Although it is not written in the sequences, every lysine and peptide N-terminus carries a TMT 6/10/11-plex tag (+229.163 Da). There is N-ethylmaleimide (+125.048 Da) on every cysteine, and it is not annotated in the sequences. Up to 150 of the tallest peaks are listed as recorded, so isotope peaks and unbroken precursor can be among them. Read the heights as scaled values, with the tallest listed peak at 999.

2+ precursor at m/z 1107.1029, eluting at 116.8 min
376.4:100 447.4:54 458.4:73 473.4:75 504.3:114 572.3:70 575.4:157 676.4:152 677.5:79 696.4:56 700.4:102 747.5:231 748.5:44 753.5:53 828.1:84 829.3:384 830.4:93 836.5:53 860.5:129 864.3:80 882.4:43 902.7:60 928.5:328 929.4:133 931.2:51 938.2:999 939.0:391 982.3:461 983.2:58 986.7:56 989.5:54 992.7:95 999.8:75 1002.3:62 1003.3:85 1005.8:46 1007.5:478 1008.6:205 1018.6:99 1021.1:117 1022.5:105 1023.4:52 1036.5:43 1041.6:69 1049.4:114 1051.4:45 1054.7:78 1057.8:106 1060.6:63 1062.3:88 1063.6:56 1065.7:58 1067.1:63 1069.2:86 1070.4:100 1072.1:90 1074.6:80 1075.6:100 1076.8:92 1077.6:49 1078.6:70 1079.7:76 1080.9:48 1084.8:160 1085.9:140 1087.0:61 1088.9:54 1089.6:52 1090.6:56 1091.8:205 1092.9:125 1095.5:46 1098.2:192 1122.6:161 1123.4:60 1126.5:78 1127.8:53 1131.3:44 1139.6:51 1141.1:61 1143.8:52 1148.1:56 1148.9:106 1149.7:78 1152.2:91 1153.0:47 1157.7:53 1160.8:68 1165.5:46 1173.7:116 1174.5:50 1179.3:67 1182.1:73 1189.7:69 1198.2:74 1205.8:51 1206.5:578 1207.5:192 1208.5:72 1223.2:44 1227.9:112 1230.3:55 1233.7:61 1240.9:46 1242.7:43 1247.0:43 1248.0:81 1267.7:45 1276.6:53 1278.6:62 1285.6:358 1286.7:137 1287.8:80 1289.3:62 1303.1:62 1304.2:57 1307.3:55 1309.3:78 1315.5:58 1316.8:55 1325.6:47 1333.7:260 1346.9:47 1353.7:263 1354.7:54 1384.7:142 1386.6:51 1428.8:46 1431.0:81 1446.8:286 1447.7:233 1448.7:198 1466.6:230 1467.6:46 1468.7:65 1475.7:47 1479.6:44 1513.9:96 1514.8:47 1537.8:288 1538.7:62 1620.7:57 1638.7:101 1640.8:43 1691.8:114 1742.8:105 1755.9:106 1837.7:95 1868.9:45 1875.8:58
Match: DINQEVYN(deam)FLATAGAK
Match confidence: 0.99
Mods: deamidation on N8; Chemical formula: C94[13C]8H159N21[15N]2O31; Cleavages seen: 15 of 15; From protein: Aconitate hydratase, mitochondrial (Aco2, Q99KI0); Position in protein: 145-160; Measured neutral mass: 2212.191 Da
Ion assignments: 376.4 y1; 447.4 y2; 458.4 b2; 504.3 y3; 572.3 b3; 575.4 y4; 676.4 y5; 677.5 y5 iso1; 700.4 b4; 747.5 y6; 748.5 y6 iso1; 829.3 b5; 830.4 b5 iso1; 860.5 y7; 928.5 b6; 929.4 b6 iso1; 989.5 y8-18; 1007.5 y8; 1008.6 y8 iso1; 1063.6 a7; 1074.6 b7-17; 1098.2 precursor-18^2+; 1122.6 y9; 1123.4 y9 iso1; 1189.7 b8-17; 1206.5 b8; 1207.5 b8 iso1; 1267.7 y10-18; 1285.6 y10; 1286.7 y10 iso1; 1353.7 b9; 1354.7 b9 iso1; 1384.7 y11; 1466.6 b10; 1467.6 b10 iso1; 1513.9 y12; 1514.8 y12 iso1; 1537.8 b11; 1538.7 b11 iso1; 1620.7 b12-18; 1638.7 b12; 1691.8 b13-18; 1755.9 y14; 1837.7 b15; 1868.9 y15

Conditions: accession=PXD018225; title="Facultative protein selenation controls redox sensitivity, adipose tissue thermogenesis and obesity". In terms of species, the sample is from Mus musculus. For digestion, trypsin was used. MS2 spectra: CID, acquired on LTQ Orbitrap Velos. Fragment m/z values are accurate only to about 0.5.